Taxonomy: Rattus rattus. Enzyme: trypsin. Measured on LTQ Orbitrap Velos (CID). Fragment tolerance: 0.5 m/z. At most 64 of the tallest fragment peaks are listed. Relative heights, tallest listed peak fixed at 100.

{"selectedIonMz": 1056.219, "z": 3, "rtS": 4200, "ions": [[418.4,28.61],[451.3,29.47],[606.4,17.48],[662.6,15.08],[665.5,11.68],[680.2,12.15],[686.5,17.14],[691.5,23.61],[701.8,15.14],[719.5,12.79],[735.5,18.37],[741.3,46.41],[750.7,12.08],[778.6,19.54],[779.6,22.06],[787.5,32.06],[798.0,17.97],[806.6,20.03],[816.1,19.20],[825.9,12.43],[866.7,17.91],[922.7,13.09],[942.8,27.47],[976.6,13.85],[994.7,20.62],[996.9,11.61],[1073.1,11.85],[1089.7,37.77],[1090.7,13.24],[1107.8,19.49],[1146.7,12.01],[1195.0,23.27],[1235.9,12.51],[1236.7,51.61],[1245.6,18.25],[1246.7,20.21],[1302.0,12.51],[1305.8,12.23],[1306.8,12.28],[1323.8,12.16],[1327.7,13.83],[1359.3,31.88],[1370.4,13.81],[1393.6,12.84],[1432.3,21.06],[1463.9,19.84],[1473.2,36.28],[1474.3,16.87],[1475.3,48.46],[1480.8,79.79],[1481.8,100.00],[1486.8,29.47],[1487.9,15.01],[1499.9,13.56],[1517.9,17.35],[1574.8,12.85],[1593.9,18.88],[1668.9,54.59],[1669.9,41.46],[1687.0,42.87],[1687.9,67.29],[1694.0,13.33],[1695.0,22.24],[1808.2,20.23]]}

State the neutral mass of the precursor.
3165.635 Da, from (m/z − 1.00728) × 3.

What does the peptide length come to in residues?
22 residues.

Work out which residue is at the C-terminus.
K, that is, lysine.

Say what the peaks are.
y1	451.3
y3	665.5
y4	779.6
y6	1089.7
y7	1236.7
y9	1480.8
y10	1593.9
y12²⁺	922.7
b1	418.4
b3	606.4
b4	719.5
b5	806.6
b7	994.7
b8	1107.8
b10	1323.8
b10²⁺	662.6
b11	1486.8
b12²⁺	787.5
b13	1687.0
b18²⁺	1195.0
y9-NH3	1463.9
b7-H2O	976.6
b10-H2O	1305.8
a4	691.5
a5 or b12-H2O²⁺	778.6
y6 iso1	1090.7
b11 iso1	1487.9

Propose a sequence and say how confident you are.
(itraq8)-LSTLSSTLESYSLPFM(ox)FYNDVK(itraq8)
Confidence: high

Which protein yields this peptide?
Structural maintenance of chromosomes flexible hinge domain containing 1 (Smchd1, A0A8I6GAU4, Rattus norvegicus), residues 1683 to 1704; it is shared, with other genes numbering 1.

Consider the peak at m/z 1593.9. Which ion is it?
The peak at m/z 1593.9 belongs to y10, i.e. the last 10 residues (LPFMFYNDVK), charge 1+.